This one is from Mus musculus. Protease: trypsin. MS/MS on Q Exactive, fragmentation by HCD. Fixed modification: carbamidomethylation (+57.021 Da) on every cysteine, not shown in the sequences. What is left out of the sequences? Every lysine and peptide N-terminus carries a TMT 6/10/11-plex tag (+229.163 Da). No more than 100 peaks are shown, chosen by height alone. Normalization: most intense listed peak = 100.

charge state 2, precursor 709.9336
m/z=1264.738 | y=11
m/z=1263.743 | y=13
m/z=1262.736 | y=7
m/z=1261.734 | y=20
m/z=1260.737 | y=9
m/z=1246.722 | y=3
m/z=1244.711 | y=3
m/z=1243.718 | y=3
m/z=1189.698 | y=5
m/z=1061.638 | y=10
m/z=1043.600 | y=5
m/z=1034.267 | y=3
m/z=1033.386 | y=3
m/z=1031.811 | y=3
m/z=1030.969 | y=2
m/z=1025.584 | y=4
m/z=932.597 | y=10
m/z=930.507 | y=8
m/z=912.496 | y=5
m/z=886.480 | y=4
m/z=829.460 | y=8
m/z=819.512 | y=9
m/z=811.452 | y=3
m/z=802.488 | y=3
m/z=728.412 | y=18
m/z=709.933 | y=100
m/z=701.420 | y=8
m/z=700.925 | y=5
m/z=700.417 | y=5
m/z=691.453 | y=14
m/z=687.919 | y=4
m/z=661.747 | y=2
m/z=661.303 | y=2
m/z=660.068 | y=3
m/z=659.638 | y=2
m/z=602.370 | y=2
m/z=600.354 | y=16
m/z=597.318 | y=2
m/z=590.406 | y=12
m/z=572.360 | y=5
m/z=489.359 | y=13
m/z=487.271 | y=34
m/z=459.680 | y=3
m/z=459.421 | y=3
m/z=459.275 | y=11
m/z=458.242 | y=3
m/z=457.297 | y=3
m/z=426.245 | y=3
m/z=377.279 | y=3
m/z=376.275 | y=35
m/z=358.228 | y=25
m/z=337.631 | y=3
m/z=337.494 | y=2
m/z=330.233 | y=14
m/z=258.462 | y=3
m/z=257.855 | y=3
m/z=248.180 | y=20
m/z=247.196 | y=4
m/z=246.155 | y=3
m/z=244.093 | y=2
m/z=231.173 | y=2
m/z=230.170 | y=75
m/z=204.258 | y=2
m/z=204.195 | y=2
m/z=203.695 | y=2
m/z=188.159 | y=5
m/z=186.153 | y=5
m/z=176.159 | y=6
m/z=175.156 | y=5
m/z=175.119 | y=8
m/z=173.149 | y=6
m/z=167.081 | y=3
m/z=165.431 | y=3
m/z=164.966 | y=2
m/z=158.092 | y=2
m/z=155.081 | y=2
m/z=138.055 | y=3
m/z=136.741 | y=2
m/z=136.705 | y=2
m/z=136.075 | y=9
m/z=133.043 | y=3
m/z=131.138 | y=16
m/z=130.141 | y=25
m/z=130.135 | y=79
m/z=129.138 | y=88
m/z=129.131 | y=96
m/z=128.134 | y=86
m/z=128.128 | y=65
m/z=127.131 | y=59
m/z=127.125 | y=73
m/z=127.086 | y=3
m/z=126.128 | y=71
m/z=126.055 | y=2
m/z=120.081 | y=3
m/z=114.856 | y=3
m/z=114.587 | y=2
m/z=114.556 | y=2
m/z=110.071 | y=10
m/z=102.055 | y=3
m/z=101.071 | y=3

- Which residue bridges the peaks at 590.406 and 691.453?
  The spacing of 101.047 matches threonine (T), whose residue mass is 101.048.

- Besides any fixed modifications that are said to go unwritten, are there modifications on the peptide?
  None.

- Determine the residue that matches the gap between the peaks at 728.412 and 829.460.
  The difference is 101.048, which corresponds to threonine (T), residue mass 101.048.

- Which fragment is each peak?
  * 101.071 = imm Q
* 102.055 = imm E
* 126.128 = tag reporter
* 127.125 = tag reporter
* 127.131 = tag reporter
* 128.128 = tag reporter
* 128.134 = tag reporter
* 129.131 = tag reporter
* 129.138 = tag reporter
* 130.135 = tag reporter
* 130.141 = tag reporter
* 131.138 = tag reporter
* 230.170 = cleaved tag
* 231.173 = cleaved tag+i
* 330.233 = a1
* 358.228 = b1
* 376.275 = y1
* 377.279 = y1+i
* 459.275 = a2
* 487.271 = b2
* 489.359 = y2
* 572.360 = a3
* 590.406 = y3
* 600.354 = b3
* 691.453 = y4
* 700.417 = a4
* 700.925 = p-18^2
* 701.420 = p-17^2
* 709.933 = p^2
* 728.412 = b4
* 802.488 = y5-17
* 811.452 = b5-18
* 819.512 = y5
* 829.460 = b5
* 912.496 = b6-18
* 930.507 = b6
* 932.597 = y6
* 1025.584 = b7-18
* 1043.600 = b7
* 1061.638 = y7

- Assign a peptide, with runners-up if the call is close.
  1) QELQTTLK [99%]

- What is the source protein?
  Alanine--tRNA ligase, mitochondrial (Aars2, Q14CH7), residues 837 to 844.